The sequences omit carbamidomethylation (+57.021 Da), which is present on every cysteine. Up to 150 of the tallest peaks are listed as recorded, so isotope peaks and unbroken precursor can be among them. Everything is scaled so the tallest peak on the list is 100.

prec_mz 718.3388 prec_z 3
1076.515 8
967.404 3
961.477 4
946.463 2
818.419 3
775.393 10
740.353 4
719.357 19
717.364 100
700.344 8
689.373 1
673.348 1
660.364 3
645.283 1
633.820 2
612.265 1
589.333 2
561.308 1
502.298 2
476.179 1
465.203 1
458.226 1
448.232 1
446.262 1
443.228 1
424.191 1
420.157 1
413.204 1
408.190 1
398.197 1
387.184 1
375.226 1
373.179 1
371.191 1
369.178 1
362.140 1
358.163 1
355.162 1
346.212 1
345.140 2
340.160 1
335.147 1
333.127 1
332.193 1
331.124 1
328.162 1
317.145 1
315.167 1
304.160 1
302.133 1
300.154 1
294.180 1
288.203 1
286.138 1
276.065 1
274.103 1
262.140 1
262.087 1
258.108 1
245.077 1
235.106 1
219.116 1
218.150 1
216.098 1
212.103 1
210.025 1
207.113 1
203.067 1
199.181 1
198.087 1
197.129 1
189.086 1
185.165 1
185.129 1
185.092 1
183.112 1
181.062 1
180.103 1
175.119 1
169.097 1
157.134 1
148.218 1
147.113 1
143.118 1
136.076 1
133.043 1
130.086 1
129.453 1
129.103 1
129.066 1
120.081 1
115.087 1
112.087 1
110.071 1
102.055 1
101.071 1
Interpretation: LADASTSANM(+15.99)VDSVDASGLNAK (confidence 0.99)
Modifications: oxidation on M10
Monoisotopic mass: 2151.9954 Da
Error: -0.4 ppm
Matched intensity: 18%
Cleavages seen: 12 of 21
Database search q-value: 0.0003
Source protein: Uncharacterized protein (PPAR00522_LOCUS17100, A0A7S0YMV7)
Protein positions: 297-318
Observed mass: 2151.995 Da
Stretches of unproven order: L1-A2, T6-V11, D12-V14, G18-L19
Peaks accounted for: 129.103 y1-18, 130.086 y1-17, 147.113 y1, 157.134 a2, 185.129 b2, 189.086 internal ST, 198.087 internal ASG-18, 203.067 internal DS, 216.098 internal ASG, 218.150 y2, 258.108 internal ADA, 262.087 internal NM(+15.99), 274.103 internal DAS, 286.138 internal VDA, 300.154 b3, 302.133 internal VDS, 315.167 y3-17, 331.124 internal DASG, 332.193 y3, 345.140 internal ADAS, 362.140 internal M(+15.99)VD, 371.191 b4, 420.157 internal SANM(+15.99), 458.226 b5, 476.179 internal NM(+15.99)VD, 502.298 y5, 589.333 y6, 660.364 y7, 775.393 y8, 1076.515 y11

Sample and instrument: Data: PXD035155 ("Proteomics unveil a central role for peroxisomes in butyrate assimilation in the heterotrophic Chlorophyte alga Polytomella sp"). This one is from Polytomella sp. SAG 198.80. Experimental condition: strain: SAG 198.80; material: cells; medium: HBP medium with butyrate (1 gC/L); time: exponential growth phase. Cleaved with trypsin. Instrument for these spectra: Q Exactive HF.